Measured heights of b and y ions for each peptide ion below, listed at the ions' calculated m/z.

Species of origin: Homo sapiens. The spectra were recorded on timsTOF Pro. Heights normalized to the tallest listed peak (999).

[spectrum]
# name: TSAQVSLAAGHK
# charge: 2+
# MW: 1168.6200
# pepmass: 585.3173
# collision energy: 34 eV
m/z | INTENSITY | Ion
284.172 | 241 | y2
341.193 | 122 | y3
388.183 | 348 | b4
412.230 | 279 | y4
483.267 | 225 | y5
487.251 | 176 | b5
574.283 | 166 | b6
596.352 | 573 | y6
683.383 | 999 | y7
758.404 | 210 | b8
782.452 | 640 | y8
910.510 | 434 | y9
981.548 | 388 | y10
1068.580 | 90 | y11

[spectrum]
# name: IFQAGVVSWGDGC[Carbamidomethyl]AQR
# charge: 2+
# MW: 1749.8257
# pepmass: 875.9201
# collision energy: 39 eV
m/z | INTENSITY | Ion
261.160 | 502 | b2
389.218 | 999 | b3
460.255 | 538 | b4
517.277 | 374 | b5
534.245 | 473 | y4
591.267 | 526 | y5
616.345 | 520 | b6
706.294 | 479 | y6
715.414 | 263 | b7
763.315 | 602 | y7
802.446 | 514 | b8
949.394 | 350 | y8
988.525 | 573 | b9
1036.427 | 415 | y9
1135.495 | 280 | y10
1234.563 | 140 | y11
1291.585 | 339 | y12
1362.622 | 175 | y13

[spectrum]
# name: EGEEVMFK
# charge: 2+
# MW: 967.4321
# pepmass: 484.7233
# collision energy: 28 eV
m/z | INTENSITY | Ion
294.181 | 956 | y2
316.114 | 623 | b3
425.222 | 999 | y3
445.157 | 304 | b4
524.290 | 623 | y4
653.333 | 975 | y5
782.375 | 290 | y6
839.397 | 528 | y7

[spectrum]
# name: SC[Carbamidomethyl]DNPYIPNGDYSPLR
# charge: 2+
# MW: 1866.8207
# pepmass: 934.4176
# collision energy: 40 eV
m/z | INTENSITY | Ion
385.256 | 586 | y3
472.288 | 629 | y4
477.140 | 818 | b4
574.193 | 973 | b5
737.256 | 999 | b6
807.400 | 612 | y7
850.340 | 680 | b7
947.393 | 379 | b8
1018.495 | 879 | y9

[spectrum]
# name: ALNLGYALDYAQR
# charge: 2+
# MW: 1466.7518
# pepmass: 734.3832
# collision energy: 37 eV
m/z | INTENSITY | Ion
299.171 | 116 | b3
303.178 | 77 | y2
374.215 | 47 | y3
412.255 | 100 | b4
469.277 | 90 | b5
537.278 | 292 | y4
632.340 | 115 | b6
652.305 | 149 | y5
703.377 | 50 | b7
765.389 | 586 | y6
816.461 | 19 | b8
836.426 | 845 | y7
931.488 | 17 | b9
999.489 | 505 | y8
1056.511 | 999 | y9
1094.552 | 25 | b10
1169.595 | 273 | y10
1283.638 | 86 | y11
1293.647 | 35 | b12

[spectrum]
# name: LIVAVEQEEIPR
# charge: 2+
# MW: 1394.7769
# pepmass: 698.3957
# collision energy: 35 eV
m/z | INTENSITY | Ion
272.172 | 505 | y2
326.244 | 55 | b3
397.281 | 999 | b4
496.349 | 566 | b5
514.298 | 591 | y4
643.341 | 585 | y5
771.400 | 268 | y6
882.493 | 201 | b8
900.442 | 451 | y7
999.511 | 360 | y8
1011.536 | 372 | b9
1070.548 | 767 | y9
1169.616 | 591 | y10

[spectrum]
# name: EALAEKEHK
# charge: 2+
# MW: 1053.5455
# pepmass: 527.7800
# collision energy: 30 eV
m/z | INTENSITY | Ion
284.172 | 904 | y2
314.171 | 999 | b3
541.309 | 732 | y4
741.389 | 692 | y6
771.388 | 944 | b7
854.473 | 645 | y7

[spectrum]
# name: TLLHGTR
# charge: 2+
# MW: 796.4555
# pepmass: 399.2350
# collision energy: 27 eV
m/z | INTENSITY | Ion
276.167 | 664 | y2
333.188 | 999 | y3
470.247 | 718 | y4
583.331 | 676 | y5
696.415 | 371 | y6